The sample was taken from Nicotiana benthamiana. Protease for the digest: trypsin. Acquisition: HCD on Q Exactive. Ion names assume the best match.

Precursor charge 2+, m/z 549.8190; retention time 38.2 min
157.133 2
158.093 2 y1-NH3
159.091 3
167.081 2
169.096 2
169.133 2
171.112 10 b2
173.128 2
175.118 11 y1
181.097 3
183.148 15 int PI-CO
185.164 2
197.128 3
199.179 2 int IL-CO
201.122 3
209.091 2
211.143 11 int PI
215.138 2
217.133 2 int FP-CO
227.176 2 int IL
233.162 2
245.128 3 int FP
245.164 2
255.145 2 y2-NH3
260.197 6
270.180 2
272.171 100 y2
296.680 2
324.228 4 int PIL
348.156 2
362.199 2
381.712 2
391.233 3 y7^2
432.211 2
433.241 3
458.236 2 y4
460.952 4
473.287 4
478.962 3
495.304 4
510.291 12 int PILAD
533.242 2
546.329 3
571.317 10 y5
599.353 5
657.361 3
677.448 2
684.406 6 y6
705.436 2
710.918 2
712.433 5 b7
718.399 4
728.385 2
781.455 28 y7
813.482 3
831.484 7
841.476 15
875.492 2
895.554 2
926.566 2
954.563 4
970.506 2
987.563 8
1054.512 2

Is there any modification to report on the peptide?
No modifications to list.

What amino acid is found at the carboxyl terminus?
Arginine, R.

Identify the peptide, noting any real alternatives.
GLFPILADPR
Confidence: 0.99